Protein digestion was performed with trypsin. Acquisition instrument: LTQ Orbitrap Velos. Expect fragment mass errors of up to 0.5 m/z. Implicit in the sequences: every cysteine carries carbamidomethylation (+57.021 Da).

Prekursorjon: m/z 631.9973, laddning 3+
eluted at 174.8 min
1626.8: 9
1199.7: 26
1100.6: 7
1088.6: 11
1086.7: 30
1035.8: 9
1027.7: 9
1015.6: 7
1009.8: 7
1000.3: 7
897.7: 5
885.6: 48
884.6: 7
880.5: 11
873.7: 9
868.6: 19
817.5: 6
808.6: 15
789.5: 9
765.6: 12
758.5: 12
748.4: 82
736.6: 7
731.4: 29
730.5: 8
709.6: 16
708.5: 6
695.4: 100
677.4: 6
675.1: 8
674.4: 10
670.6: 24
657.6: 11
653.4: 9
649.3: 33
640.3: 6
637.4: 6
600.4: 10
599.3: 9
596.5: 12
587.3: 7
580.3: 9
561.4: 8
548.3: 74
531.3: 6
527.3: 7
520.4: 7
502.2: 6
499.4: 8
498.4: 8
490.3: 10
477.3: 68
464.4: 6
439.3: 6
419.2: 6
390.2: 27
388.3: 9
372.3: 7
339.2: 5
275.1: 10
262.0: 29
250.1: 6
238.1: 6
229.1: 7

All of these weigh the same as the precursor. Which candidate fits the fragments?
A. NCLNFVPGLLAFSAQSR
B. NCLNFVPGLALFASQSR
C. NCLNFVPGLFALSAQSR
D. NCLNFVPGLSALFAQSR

B, i.e. NCLNFVPGLALFASQSR. Matching b and y ions: 11 for A, 14 for B, 9 for C and 8 for D.

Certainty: firm, 99%
Fragment matches: {"275.1": "b2", "372.3": "y3-H2O", "388.3": "b3", "390.2": "y3", "477.3": "y4", "502.2": "b4", "531.3": "y5-NH3", "548.3": "y5", "600.4": "b11^2+", "649.3": "b5", "677.4": "y6-H2O", "695.4": "y6", "709.6": "b13^2+", "730.5": "b6-H2O", "731.4": "b6-NH3", "748.4": "b6", "808.6": "y7", "1015.6": "b9", "1086.7": "b10", "1199.7": "b11"}